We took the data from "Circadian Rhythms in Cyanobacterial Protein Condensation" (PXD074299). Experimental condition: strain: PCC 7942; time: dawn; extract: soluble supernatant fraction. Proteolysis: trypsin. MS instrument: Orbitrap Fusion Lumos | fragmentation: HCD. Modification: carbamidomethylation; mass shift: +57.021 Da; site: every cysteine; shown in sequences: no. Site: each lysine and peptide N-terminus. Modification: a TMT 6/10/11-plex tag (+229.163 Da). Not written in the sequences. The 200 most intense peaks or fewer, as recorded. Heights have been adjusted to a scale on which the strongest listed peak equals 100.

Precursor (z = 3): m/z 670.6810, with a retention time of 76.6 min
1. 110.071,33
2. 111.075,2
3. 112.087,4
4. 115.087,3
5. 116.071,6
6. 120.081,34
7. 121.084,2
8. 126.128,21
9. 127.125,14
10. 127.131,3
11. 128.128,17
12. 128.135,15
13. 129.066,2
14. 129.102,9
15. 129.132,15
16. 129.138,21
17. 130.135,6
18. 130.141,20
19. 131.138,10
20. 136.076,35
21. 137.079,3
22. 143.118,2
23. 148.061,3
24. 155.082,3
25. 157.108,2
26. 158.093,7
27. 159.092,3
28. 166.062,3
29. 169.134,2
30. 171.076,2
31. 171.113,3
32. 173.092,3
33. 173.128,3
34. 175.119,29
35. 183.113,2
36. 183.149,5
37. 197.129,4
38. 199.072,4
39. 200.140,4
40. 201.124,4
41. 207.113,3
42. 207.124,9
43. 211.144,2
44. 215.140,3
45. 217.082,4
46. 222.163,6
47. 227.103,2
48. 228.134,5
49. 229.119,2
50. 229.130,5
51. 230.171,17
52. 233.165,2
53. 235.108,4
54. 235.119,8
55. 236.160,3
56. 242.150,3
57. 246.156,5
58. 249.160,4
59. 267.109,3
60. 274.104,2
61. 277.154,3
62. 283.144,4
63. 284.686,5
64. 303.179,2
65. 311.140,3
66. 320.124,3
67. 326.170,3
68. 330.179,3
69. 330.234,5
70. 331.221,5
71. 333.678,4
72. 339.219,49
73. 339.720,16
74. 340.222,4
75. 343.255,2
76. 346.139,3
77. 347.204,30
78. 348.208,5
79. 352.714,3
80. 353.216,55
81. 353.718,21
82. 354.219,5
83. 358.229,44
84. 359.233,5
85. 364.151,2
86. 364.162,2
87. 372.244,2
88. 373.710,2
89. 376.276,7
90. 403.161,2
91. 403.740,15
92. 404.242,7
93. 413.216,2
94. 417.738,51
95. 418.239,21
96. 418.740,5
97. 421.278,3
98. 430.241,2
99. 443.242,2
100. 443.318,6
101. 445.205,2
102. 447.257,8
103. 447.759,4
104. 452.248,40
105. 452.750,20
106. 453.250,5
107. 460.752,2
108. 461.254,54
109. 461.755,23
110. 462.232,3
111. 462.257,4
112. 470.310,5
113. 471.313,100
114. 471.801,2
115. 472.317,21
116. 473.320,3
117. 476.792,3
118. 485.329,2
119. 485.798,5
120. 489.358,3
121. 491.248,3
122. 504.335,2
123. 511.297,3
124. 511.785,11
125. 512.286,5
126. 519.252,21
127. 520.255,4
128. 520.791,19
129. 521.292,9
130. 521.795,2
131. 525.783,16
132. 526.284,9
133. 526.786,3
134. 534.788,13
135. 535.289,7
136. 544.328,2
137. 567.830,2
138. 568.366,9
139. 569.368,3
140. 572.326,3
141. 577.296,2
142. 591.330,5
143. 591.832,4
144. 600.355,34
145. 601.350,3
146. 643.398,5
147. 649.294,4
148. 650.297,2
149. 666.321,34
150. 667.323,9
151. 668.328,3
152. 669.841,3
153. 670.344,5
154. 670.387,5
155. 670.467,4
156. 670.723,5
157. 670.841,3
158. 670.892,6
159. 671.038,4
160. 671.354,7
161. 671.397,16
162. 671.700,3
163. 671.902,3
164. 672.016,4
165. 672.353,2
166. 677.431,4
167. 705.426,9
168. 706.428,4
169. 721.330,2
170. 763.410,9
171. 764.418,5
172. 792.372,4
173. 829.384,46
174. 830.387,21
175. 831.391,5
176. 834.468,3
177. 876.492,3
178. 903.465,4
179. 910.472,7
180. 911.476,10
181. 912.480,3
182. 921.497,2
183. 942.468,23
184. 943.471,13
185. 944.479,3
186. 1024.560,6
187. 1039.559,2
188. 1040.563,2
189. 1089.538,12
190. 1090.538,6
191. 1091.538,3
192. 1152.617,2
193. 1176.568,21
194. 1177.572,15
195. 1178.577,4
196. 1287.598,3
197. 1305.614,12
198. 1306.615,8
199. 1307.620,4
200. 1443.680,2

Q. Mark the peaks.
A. y1 = 175.12 | y2 = 246.16 | y3 = 347.20 | y4 = 462.23 | y5 = 519.25 | y6 = 666.32 | y7 = 829.38 | y8 = 942.47 | y9 = 1089.54 | y10 = 1176.57 | y11 = 1305.61 | b1 = 358.23 | b2 = 471.31 | b3 = 568.37 | b4 = 705.43 | b4++ = 353.22 | b5 = 834.47 | b5++ = 417.74 | b6 = 921.50 | b6++ = 461.25 | b7++ = 534.79 | b8++ = 591.33 | y1-H2O = 157.11 | y1-NH3 = 158.09 | y2-NH3 = 229.13 | y3-NH3 = 330.18 | y4-NH3 = 445.21 | y6-NH3 = 649.29 | y11-H2O = 1287.60 | b6-H2O++ = 452.25 | b7-H2O++ = 525.78 | a1 = 330.23 | a2 = 443.32 | a4 = 677.43 | internal TA-H2O = 155.08 | internal TA = 173.09 | internal LP-CO = 183.15 | internal ES-H2O = 199.07 | internal SF-CO = 207.11 | internal PH-CO = 207.12 | internal LP = 211.14 | internal ES = 217.08 | internal SF = 235.11 | internal PH = 235.12 | internal LY-CO = 249.16 | internal HE = 267.11 | internal GDT = 274.10 | internal LY = 277.15 | internal YF-CO = 283.14 | internal YF = 311.14 | internal FGD = 320.12 | internal ESF-H2O = 346.14 | internal LPH = 348.21 | internal ESF = 364.15 | internal PHE = 364.16 | immonium H = 110.07 | immonium R-NH3 = 112.09 | immonium F = 120.08 | immonium Y = 136.08 | whole tag = 230.17 | reporter = 126.13 | reporter = 127.13 | reporter = 127.13 | reporter = 128.13 | reporter = 128.14 | reporter = 129.13 | reporter = 129.14 | reporter = 130.14 | reporter = 130.14 | reporter = 131.14 | immonium H iso1 = 111.08 | immonium F iso1 = 121.08 | immonium Y iso1 = 137.08 | b4++ iso1 = 353.72 | b4++ iso2 = 354.22 | b1 iso1 = 359.23 | b5++ iso1 = 418.24 | b5++ iso2 = 418.74 | b6-H2O++ iso1 = 452.75 | b6-H2O++ iso2 = 453.25 | b6++ iso1 = 461.76 | b6++ iso2 = 462.26 | b2 iso1 = 472.32 | b2 iso2 = 473.32 | y5 iso1 = 520.26 | b7-H2O++ iso1 = 526.28 | b7-H2O++ iso2 = 526.79 | b7++ iso1 = 535.29 | b3 iso1 = 569.37 | b8++ iso1 = 591.83 | y6-NH3 iso1 = 650.30 | y6 iso1 = 667.32 | y6 iso2 = 668.33 | b4 iso1 = 706.43 | y7 iso1 = 830.39 | y7 iso2 = 831.39 | y8 iso1 = 943.47 | y8 iso2 = 944.48 | y9 iso1 = 1090.54 | y9 iso2 = 1091.54 | y10 iso1 = 1177.57 | y10 iso2 = 1178.58 | y11 iso1 = 1306.62 | y11 iso2 = 1307.62

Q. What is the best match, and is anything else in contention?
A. QLPHESFLYFGDTAR
ID confidence: secure, 99%

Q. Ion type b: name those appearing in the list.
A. b1, b2, b3, b4, b5, b6, b7 and b8.

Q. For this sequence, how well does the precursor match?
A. Using the theoretical m/z of 670.6809, one obtains an error of +0.1 ppm.

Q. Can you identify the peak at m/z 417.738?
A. That's b5++ at m/z 417.738, in other words the first 5 residues (QLPHE), charge 2+.